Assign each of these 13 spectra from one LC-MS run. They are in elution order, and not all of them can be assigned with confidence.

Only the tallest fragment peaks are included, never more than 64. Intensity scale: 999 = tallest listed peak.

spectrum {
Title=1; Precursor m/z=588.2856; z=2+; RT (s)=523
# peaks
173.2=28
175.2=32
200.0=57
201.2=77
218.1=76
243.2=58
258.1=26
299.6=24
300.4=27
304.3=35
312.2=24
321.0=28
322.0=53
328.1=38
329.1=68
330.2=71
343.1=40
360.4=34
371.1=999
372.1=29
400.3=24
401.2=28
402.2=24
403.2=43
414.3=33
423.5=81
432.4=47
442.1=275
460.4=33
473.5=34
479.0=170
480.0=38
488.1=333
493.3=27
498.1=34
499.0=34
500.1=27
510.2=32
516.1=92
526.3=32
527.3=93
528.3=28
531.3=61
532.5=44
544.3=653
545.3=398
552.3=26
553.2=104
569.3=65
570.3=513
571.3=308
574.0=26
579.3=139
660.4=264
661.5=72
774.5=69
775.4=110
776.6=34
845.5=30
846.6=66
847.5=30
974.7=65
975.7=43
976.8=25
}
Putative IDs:
  AEEAN[Deamidated]EKVER (0.98)
Error: +8.5 ppm
Backbone bonds with an ion: 9 of 9
Protein match: Lipoprotein (BAE27_07900, A0A1E7YZ59)
Stretches of unproven order: none
Fragment ions: 175.2 y1 +R; 304.3 y2 +E; 403.2 y3 +V; 531.3 y4 +K; 660.4 y5 +E; 775.4 y6 +N[Deamidated]; 423.5 y7^2 +A; 488.1 y8^2 +E; 553.2 y9^2 +E; 201.2 b2 +AE; 330.2 b3 +E; 401.2 b4 +A; 516.1 b5 +N[Deamidated]; 312.2 b3-H2O; 498.1 b5-H2O; 173.2 a2; 579.3 prec-H2O^2; 661.5 y5+i

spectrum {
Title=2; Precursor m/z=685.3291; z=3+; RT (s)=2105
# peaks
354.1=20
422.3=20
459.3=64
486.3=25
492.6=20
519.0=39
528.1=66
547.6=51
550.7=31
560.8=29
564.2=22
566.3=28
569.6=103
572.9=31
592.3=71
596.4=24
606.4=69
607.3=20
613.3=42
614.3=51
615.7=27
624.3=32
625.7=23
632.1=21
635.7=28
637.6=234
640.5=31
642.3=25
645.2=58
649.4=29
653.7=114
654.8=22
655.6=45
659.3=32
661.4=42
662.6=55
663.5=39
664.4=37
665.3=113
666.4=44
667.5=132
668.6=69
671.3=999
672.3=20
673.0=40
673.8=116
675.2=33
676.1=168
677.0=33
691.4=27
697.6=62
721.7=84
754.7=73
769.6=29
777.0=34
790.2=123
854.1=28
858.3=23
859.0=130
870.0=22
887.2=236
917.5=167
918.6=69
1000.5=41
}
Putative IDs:
  [Carbamyl]-THGHANPIEHPEVQMASR (0.80)
Fragment ions: 691.4 y6; 917.5 y8 +PE; 790.2 y14^2; 887.2 y16^2 +GH; 637.6 y17^3 +H; 661.4 b6; 1000.5 b9 +PIE; 569.6 b10^2 +H; 918.6 y8+i

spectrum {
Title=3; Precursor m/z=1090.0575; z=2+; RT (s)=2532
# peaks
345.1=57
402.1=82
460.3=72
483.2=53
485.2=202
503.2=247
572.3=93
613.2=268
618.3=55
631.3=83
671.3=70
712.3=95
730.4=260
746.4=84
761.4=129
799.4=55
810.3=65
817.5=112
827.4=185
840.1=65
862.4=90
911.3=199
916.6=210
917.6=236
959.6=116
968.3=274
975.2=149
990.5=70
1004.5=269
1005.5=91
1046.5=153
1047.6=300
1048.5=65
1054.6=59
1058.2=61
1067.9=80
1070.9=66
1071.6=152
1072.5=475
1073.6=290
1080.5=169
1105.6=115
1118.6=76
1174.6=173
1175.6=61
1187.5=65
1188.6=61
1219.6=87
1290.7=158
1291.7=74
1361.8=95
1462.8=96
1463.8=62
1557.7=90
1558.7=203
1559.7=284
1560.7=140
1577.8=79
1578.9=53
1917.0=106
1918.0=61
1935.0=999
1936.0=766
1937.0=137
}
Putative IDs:
  IEDSGTLTAGKTPSSGVFADPK via the M+1 peak (0.90)
Backbone bonds with an ion: 8 of 21
Stretches of unproven order: I1-E2, S4-L7, G10-K11, P13-D20, P21-K22
Fragment ions: 1004.5 y10; 1105.6 y11 +T; 1290.7 y13 +GK; 1361.8 y14 +A; 1462.8 y15 +T; 911.3 y19^2; 1936.0 y20 +D; 817.5 b8; 1174.6 b12; 1935.0 b20; 485.2 b5-NH3; 799.4 b8-H2O; 1917.0 b20-H2O; 1080.5 prec-H2O^2; 1005.5 y10+i; 1175.6 b12+i; 1291.7 y13+i; 1463.8 y15+i; 1937.0 y20+i

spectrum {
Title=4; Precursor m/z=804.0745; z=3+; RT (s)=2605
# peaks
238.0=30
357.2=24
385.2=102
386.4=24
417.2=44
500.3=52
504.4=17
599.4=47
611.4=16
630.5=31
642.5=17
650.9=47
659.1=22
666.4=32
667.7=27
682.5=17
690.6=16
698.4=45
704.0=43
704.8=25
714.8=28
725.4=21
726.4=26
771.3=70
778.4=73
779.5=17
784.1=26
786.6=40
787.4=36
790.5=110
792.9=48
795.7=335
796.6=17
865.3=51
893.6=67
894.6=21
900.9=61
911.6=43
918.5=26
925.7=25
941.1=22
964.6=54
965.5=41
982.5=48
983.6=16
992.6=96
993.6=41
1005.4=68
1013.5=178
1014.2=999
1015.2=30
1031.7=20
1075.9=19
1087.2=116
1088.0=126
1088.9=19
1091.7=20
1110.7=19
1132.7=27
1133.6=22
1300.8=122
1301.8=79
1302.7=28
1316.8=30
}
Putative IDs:
  [Carbamyl]-GHFPEAGATAKPATLTNAQLEDK (0.85)
Error: +3.8 ppm
Backbone bonds with an ion: 8 of 22
Protein match: Thiol peroxidase (tpx, A0A1E7YY68)
Stretches of unproven order: G1-H2, P4-E5, G7-T9, P12-L15, T16-K23
Fragment ions: 918.5 y8; 1300.8 y12; 650.9 y12^2; 714.8 y13^2 +K; 865.3 y17^2; 1087.2 y21^2; 238.0 b2 +[Carbamyl]-GH; 385.2 b3 +F; 611.4 b5 +PE; 911.6 b9; 982.5 b10 +A; 1110.7 b11 +K; 357.2 a3; 1013.5 y20^2 or y9-H2O; 386.4 b3+i; 983.6 b10+i; 1301.8 y12+i

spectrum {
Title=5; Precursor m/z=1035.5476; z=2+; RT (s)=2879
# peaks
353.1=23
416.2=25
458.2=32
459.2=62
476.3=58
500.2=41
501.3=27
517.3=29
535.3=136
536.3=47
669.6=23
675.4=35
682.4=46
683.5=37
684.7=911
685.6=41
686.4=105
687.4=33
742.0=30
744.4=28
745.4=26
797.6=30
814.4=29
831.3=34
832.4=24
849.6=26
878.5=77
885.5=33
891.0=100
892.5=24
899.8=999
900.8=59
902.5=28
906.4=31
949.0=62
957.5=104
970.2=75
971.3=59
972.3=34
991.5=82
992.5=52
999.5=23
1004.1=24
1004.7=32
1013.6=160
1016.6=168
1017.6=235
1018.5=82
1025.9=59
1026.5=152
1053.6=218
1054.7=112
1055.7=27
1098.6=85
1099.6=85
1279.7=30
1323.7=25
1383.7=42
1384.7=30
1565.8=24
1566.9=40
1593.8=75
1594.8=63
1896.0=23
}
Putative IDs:
  VGDTLTDASRPAAQPLPGFR via the M+1 peak (0.90)
Backbone bonds with an ion: 9 of 19
Protein match: Elongation factor 4 (lepA, A0A1E7YPZ1)
Stretches of unproven order: V1-G2, T4-T6, A8-R10, P11-A12, P15-L16, P17-R20
Fragment ions: 476.3 y4; 686.4 y6 +PL; 814.4 y7 +Q; 885.5 y8 +A; 1053.6 y10 +PA; 684.7 y13^2 +ASR; 742.0 y14^2 +D; 899.8 y17^2 +TLT; 957.5 y18^2 +D; 1016.6 b10; 1383.7 b14; 1593.8 b16 +PL; 459.2 y4-NH3; 1279.7 y12-NH3; 1566.9 y15-NH3; 1896.0 y18-NH3; 999.5 b10-NH3; 687.4 y6+i; 1054.7 y10+i; 1384.7 b14+i; 1594.8 b16+i

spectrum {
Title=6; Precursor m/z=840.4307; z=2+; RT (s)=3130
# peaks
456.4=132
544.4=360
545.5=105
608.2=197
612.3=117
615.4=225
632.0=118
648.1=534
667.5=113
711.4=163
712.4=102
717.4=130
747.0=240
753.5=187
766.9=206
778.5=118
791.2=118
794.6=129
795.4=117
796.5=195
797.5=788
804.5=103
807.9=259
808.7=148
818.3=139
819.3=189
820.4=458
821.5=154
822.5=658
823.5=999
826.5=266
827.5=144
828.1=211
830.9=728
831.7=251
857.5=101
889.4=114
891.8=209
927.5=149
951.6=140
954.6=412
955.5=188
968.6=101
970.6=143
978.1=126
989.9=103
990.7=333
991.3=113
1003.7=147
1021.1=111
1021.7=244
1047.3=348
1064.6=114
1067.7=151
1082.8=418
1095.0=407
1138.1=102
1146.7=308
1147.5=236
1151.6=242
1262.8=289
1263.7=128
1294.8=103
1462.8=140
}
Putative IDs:
  SVYDFIKDAHEAGVK via the M+1 peak (0.99)
Backbone bonds with an ion: 6 of 14
Protein match: Peroxiredoxin (BAE27_05650, A0A1E7YVH3)
Stretches of unproven order: Y3-F5, A9-K15
Fragment ions: 711.4 y7; 826.5 y8 +D; 954.6 y9 +K; 1067.7 y10 +I; 747.0 y13^2 +YDF; 796.5 y14^2 +V; 612.3 b5; 968.6 b8 +IKD; 830.9 prec-H2O^2; 827.5 y8+i; 955.5 y9+i

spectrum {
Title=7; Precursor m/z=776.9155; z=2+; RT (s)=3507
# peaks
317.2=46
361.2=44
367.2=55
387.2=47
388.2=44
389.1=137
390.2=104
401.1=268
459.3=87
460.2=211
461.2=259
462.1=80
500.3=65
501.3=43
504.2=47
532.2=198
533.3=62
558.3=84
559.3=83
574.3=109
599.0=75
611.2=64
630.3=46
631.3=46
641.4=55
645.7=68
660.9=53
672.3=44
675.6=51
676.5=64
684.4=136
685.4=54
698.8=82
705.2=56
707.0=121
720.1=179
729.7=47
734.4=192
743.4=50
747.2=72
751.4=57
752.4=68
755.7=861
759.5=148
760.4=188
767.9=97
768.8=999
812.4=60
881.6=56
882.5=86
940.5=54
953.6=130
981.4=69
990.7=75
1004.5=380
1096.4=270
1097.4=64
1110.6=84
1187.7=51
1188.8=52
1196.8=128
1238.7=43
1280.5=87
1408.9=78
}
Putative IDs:
  [Carbamyl]-TLELLQQPGFHAR (0.30)
Fragment ions: 684.4 y6; 812.4 y7 +Q; 940.5 y8 +Q; 1408.9 y12; 387.2 b3 +[Carbamyl]-TLE; 500.3 b4 +L; 767.9 prec-H2O^2; 768.8 prec-NH3^2; 685.4 y6+i

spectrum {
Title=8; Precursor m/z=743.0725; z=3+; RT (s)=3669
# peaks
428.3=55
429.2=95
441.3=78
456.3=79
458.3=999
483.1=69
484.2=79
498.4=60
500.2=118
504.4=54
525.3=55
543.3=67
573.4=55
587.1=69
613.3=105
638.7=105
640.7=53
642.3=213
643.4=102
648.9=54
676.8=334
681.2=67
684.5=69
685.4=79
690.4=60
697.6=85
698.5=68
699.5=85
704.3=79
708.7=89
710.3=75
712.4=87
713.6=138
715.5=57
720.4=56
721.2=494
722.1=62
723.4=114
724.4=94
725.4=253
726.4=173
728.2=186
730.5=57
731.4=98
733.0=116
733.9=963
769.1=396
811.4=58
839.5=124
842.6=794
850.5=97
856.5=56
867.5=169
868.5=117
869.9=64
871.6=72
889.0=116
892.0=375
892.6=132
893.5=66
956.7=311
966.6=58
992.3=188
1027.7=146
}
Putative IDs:
  ATAAEVFAIPLEQVTPEQRR via the M+1 peak (0.90)
Backbone bonds with an ion: 10 of 19
Protein match: DNA polymerase I (polA, A0A1E7YJU1)
Stretches of unproven order: A1-T2, P10-V14, P16-R20
Fragment ions: 685.4 y5; 676.8 y11^2; 733.9 y12^2 +I; 769.1 y13^2 +A; 842.6 y14^2 +F; 892.0 y15^2 +V; 956.7 y16^2 +E; 992.3 y17^2 +A; 1027.7 y18^2 +A; 543.3 b6; 690.4 b7 +F; 721.2 b14^2; 441.3 y3-H2O; 867.5 y7-H2O; 525.3 b6-H2O; 856.5 b9-H2O; 868.5 y7-H2O+i

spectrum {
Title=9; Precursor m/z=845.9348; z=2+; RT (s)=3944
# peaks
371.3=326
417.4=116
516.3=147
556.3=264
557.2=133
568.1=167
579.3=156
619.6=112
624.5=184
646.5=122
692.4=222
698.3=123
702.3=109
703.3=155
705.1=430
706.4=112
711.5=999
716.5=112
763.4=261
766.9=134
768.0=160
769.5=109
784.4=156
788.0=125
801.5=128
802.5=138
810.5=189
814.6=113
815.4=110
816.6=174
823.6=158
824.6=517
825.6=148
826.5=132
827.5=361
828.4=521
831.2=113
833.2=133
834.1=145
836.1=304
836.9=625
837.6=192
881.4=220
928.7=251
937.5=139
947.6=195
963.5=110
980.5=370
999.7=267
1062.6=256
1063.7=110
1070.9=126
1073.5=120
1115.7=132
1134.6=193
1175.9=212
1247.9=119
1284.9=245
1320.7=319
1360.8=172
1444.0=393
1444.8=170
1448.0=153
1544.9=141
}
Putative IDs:
  [Carbamyl]-IEMVIDHVPAGDPVR (0.80)
Fragment ions: 371.3 y3 +PVR; 711.5 y7; 810.5 y8 +V; 947.6 y9 +H; 1062.6 y10 +D; 768.0 y14^2; 417.4 b3 +[Carbamyl]-IEM; 516.3 b4 +V; 881.4 b7 +IDH; 980.5 b8 +V; 1320.7 b12; 716.5 a6; 836.9 prec-H2O^2; 1063.7 y10+i

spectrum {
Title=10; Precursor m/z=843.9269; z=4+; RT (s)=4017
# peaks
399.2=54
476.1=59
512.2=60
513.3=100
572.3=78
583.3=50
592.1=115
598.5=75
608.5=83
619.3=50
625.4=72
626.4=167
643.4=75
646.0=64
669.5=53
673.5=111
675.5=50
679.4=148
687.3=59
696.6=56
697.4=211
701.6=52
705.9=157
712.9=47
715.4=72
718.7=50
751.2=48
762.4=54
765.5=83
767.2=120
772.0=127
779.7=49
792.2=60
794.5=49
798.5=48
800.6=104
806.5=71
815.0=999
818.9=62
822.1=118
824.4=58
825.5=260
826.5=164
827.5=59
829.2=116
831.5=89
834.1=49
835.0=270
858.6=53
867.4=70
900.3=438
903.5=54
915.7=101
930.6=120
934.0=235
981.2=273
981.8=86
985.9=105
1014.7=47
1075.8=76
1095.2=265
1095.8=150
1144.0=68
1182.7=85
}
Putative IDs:
  ALSTVSHAIEHGVAGVWGGMPMPAQNVTPEQAK via the M+2 peak (0.98)
Backbone bonds with an ion: 8 of 32
Protein match: Cytochrome C biogenesis protein CcsA (BAE27_13670, A0A1E7YJL6)
Stretches of unproven order: A1-A8, I9-V16, W17-G19, P21-M22, P23-Q25, T28-K33
Fragment ions: 772.0 y7; 705.9 y13^2; 767.2 b8; 765.5 b16^2; 915.7 b19^2 +WGG; 981.2 b20^2 +M; 1095.2 b22^2 +PM; 829.2 b25^3 +PAQ; 900.3 b27^3 +NV

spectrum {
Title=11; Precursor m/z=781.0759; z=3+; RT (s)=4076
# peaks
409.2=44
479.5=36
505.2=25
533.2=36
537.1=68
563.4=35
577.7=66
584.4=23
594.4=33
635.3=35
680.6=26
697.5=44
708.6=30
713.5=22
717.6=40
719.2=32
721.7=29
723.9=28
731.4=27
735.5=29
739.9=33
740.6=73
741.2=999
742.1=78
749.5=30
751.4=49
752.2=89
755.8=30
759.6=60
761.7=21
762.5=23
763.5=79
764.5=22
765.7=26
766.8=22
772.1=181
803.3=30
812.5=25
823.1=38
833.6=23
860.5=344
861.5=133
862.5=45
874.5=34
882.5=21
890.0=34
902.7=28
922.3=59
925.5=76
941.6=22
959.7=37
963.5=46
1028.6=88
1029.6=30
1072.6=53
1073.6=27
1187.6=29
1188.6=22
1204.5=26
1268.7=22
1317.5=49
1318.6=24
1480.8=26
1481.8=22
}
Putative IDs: unidentified

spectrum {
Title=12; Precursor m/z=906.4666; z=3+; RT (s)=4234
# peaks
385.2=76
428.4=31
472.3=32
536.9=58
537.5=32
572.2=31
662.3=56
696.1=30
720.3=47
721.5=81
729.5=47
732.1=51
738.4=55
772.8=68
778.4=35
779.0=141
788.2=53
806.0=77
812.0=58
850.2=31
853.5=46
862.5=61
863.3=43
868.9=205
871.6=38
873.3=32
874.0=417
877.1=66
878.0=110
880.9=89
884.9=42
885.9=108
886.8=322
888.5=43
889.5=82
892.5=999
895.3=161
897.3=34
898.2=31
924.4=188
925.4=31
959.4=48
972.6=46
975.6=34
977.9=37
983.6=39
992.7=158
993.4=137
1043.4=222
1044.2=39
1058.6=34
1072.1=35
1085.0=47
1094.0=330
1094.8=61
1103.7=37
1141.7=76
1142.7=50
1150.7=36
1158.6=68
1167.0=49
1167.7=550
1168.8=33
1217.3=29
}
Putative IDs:
  [Carbamyl]-AGNVFTTHTPVSAGFDRFAPELLAR (0.80)
Fragment ions: 472.3 y4; 732.1 y13^2; 924.4 y17^2; 992.7 y18^2 +H; 1043.4 y19^2 +T; 1094.0 y20^2 +T; 868.9 y24^3; 385.2 b4; 871.6 b8; 972.6 b9 +T; 892.5 b17-H2O^2

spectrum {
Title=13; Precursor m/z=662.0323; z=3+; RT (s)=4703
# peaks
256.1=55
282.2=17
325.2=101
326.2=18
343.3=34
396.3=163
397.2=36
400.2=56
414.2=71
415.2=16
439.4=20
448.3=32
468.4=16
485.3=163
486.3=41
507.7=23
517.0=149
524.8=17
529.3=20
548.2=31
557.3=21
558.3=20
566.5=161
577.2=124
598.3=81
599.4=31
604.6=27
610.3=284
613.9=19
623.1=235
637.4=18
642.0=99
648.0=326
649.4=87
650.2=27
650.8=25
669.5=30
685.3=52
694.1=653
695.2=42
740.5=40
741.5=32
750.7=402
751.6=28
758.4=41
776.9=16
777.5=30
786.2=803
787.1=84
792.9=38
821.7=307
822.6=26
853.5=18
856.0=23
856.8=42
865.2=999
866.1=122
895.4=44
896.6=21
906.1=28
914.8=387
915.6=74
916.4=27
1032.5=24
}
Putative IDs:
  [Carbamyl]-LVSAALAALVHHTQEPARG (0.90)
Error: +5.1 ppm
Backbone bonds with an ion: 14 of 18
Protein match: Phosphate acetyltransferase (BAE27_13435, A0A1E7YSK6)
Stretches of unproven order: T13-Q14, P16-G19
Fragment ions: 400.2 y4; 529.3 y5 +E; 758.4 y7 +TQ; 895.4 y8 +H; 448.3 y8^2; 1032.5 y9 +H; 517.0 y9^2; 566.5 y10^2 +V; 623.1 y11^2 +L; 694.1 y13^2 +AA; 750.7 y14^2 +L; 786.2 y15^2 +A; 821.7 y16^2 +A; 865.2 y17^2 +S; 577.2 y17^3; 914.8 y18^2 +V; 610.3 y18^3; 256.1 b2 +[Carbamyl]-LV; 343.3 b3 +S; 414.2 b4 +A; 485.3 b5 +A; 598.3 b6 +L; 669.5 b7 +A; 740.5 b8 +A; 853.5 b9 +L; 792.9 b15^2; 649.4 y12-H2O^2; 325.2 b3-H2O; 396.3 b4-H2O; 397.2 b4-H2O+i; 415.2 b4+i; 486.3 b5+i; 599.4 b6+i; 896.6 y8+i

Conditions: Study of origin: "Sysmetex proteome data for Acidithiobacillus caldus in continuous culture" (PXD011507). Material from Acidithiobacillus caldus was analysed. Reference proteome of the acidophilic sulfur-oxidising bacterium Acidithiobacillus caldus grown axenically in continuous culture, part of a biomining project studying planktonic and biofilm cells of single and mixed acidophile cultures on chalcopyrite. The sample: strain: DSM 8584; genome: GCF_000175575.2; setting: axenic continuous culture, 38 °C; medium: Mackintosh basal salt medium with 5 mM potassium tetrathionate, pH 2.0. Protein cleavage by trypsin. Acquired on LTQ Orbitrap Elite with CID. Fragment masses are of low resolution, good to about 0.5 m/z.